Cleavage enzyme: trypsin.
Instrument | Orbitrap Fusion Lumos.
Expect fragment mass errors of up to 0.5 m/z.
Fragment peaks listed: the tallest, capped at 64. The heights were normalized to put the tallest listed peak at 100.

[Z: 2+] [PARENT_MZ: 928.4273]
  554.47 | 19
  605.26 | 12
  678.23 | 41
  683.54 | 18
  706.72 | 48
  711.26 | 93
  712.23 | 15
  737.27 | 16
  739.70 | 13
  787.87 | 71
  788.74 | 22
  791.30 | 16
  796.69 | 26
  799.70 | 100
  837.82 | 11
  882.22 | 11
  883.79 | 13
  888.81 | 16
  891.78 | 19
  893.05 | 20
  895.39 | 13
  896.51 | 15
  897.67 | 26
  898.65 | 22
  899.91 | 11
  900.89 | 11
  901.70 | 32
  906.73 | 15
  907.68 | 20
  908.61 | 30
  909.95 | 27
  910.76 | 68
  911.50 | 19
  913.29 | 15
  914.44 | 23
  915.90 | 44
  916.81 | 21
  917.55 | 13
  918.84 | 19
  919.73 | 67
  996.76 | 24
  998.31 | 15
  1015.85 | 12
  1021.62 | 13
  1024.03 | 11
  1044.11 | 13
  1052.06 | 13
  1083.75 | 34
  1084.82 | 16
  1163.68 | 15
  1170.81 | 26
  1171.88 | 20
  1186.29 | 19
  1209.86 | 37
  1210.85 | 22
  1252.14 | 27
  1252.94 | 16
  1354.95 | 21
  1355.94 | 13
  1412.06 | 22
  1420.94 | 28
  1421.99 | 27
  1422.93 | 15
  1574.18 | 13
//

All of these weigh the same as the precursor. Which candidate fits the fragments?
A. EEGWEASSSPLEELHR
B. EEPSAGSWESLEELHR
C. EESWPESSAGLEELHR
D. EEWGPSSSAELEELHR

D. In terms of matched b and y ions, the counts are 7 for A, 5 for B, 4 for C and 11 for D.

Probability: 99%
Fragment matches:
554.47	y4
683.54	y5 +E
796.69	y6 +L
996.76	y8 +AE
1083.75	y9 +S
1170.81	y10 +S
1354.95	y12 +PS
678.23	y12^2+
706.72	y13^2+ +G
799.70	y14^2+ +W
907.68	y7-H2O
908.61	y7-NH3
919.73	precursor-H2O^2+
1084.82	y9 13C
1171.88	y10 13C
1355.94	y12 13C